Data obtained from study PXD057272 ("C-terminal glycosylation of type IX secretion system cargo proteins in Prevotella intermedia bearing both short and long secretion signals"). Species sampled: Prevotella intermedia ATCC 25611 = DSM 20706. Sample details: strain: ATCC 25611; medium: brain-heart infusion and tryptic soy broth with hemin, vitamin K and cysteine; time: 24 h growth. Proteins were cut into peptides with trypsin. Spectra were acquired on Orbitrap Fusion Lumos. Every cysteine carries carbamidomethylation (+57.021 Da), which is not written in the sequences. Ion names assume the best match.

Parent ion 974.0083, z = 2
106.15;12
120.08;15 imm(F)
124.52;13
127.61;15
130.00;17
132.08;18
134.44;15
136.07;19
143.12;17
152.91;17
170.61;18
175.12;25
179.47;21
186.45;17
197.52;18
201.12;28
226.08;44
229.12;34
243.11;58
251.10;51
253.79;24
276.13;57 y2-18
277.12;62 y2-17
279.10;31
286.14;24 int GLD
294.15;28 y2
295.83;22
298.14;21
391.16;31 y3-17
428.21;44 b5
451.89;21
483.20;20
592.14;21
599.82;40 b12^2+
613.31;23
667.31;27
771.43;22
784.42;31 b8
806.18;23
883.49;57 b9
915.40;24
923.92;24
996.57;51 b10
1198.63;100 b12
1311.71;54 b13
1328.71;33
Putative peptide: AAGLDIKDVLSDIVENQF - 90%
Mods: none; Monoisotopic mass: 1945.9997 Da; Precursor mass error: +1.2 ppm; Intensity explained: 43%; Bond coverage: 7 of 17; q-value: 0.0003; From protein: D-alanine--D-alanine ligase (ddl, A0A2A6EHN2); Species: Prevotella intermedia; Order not fixed by the main ion series: A1-D5, I6-D8, S11-D12, V14-N16, Q17-F18